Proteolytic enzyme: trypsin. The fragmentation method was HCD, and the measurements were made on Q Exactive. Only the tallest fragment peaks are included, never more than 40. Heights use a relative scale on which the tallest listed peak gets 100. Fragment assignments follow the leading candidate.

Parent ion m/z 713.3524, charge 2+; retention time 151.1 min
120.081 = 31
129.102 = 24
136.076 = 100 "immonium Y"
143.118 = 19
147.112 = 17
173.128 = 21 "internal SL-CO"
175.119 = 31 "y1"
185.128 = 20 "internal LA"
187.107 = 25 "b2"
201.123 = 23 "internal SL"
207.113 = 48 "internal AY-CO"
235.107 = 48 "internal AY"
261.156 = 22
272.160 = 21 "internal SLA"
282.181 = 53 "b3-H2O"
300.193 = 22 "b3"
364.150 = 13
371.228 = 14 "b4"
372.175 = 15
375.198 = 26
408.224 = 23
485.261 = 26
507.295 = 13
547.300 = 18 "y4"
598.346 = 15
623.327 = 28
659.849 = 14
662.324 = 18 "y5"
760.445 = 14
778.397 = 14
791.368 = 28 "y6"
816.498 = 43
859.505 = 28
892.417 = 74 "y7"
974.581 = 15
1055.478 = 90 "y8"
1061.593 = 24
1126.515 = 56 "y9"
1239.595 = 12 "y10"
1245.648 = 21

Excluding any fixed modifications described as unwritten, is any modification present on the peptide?
No, there is none to report.

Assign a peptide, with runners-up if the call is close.
VSLAYTEDSVWR
Reliability: confident
Other candidates: -

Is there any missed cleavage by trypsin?
None.

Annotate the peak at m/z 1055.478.
The m/z 1055.478 peak is y8, meaning the last 8 residues (YTEDSVWR), charge 1+.

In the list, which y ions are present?
y1, y4, y5, y6, y7, y8, y9 and y10.

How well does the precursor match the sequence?
The theoretical m/z is 713.3541, which gives an error of -2.3 ppm.